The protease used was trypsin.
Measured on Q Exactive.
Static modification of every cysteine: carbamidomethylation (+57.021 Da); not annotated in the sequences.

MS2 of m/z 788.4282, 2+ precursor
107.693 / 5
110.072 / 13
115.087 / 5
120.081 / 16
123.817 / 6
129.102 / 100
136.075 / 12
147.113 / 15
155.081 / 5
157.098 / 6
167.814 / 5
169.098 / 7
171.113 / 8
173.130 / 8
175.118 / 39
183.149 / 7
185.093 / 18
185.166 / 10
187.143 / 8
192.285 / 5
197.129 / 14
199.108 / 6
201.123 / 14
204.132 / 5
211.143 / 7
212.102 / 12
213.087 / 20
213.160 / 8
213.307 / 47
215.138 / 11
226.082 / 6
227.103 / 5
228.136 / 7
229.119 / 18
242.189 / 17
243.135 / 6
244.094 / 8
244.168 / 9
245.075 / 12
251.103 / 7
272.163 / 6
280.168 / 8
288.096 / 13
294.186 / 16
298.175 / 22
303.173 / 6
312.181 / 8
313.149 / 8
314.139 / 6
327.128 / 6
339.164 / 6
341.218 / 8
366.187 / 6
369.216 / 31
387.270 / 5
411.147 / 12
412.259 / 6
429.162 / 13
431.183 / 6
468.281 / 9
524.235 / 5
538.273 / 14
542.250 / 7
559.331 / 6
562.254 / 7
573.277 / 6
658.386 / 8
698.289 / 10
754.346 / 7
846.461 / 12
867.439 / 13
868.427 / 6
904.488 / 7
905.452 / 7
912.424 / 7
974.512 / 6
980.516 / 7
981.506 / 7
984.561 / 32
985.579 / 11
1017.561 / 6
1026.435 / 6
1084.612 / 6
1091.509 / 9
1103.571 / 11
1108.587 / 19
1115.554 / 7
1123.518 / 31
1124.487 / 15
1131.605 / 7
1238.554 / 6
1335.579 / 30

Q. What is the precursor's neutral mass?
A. 1574.842 Da, i.e. (m/z − 1.00728) × 2.

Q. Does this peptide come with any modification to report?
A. No, none to report.

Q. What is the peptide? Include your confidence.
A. SPIAVQIISEPEHR
Probability: 99%
Close rivals: none

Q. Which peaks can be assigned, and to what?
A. y1 (175.118), y2 (312.181), y4 (538.273), y6 (754.346), y7 (867.439), y8 (980.516), y9 (1108.587), b2 (185.093), b3 (298.175), b4 (369.216), b5 (468.281), b3-H2O (280.168), a2 (157.098), a4 (341.218), immonium H (110.072)